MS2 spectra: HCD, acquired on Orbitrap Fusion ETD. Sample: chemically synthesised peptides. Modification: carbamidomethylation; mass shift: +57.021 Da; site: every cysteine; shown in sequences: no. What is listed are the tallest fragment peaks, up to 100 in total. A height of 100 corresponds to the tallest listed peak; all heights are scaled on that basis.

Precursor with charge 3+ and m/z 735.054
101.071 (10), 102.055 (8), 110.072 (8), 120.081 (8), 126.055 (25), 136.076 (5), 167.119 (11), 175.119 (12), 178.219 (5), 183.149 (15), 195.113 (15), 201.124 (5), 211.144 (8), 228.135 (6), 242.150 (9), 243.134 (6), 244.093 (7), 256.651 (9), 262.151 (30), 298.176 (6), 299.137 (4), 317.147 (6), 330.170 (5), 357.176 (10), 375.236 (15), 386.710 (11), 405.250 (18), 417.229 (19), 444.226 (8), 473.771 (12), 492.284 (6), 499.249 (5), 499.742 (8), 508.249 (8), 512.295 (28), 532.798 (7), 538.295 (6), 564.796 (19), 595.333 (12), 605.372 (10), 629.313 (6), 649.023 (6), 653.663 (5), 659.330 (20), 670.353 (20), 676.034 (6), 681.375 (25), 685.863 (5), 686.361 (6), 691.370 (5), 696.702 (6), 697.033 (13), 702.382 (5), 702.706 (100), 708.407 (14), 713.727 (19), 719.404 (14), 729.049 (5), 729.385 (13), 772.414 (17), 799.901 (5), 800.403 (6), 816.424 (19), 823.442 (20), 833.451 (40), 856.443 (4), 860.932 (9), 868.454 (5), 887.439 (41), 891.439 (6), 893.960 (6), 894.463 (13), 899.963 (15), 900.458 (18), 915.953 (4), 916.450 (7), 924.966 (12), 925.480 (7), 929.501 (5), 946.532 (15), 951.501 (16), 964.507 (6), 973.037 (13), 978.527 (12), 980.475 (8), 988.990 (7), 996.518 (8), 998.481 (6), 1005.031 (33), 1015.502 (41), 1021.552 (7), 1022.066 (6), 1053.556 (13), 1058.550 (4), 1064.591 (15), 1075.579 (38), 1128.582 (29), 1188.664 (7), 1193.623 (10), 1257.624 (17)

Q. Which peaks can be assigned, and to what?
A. {"y1 +R": 175.119, "y2 +S": 262.151, "y3 +I": 375.236, "y4 +H": 512.295, "y4^2": 256.651, "y5 +M(+15.99)": 659.330, "y5^2": 330.170, "y6 +L": 772.414, "y6^2": 386.710, "y7 +D": 887.439, "y7^2": 444.226, "y8 +Q": 1015.502, "y8^2": 508.249, "y9 +L": 1128.582, "y9^2": 564.796, "y10 +E": 1257.624, "y10^2": 629.313, "y11^2 +L": 685.863, "y13^2 +NN": 799.901, "y14^2 +L": 856.443, "y15^2 +S": 899.963, "y17^2 +PI": 1005.031, "y17^3": 670.353, "y18^2 +P": 1053.556, "y18^3": 702.706, "b2 +PP": 195.113, "b4 +PI": 405.250, "b5 +S": 492.284, "b6 +L": 605.372, "b7 +N": 719.404, "b8 +N": 833.451, "b9 +L": 946.532, "b10 +E": 1075.579, "b11 +L": 1188.664, "y5-64": 595.333, "y6-64": 708.407, "y7-64": 823.442, "y8-64": 951.501, "y8-17": 998.481, "y8-18^2": 499.249, "y8-17^2": 499.742, "y9-64": 1064.591, "y9-64^2": 532.798, "y10-64": 1193.623, "y15-17^2": 891.439, "y17-64^2": 973.037, "y17-17^2": 996.518, "y18-64^2": 1021.552, "b7-17": 702.382, "b8-17": 816.424, "b9-17": 929.501, "b10-17": 1058.550, "a2": 167.119, "precursor-64^3": 713.727, "precursor-18^3": 729.049, "precursor-17^3": 729.385, "internal PI-28": 183.149, "internal IS": 201.124, "internal PI": 211.144, "internal LN": 228.135, "internal LQ": 242.150, "internal LE": 243.134, "internal QD": 244.093, "internal PIS": 298.176, "internal NLE": 357.176, "immonium Q": 101.071, "immonium E": 102.055, "immonium H": 110.072, "y11^2 isotope": 686.361, "y13^2 isotope": 800.403, "y15^2 isotope": 900.458, "y18-64^2 isotope": 1022.066}

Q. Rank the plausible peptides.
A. PPPISLNNLELQDLM(+15.99)HISR
Estimated confidence: 99%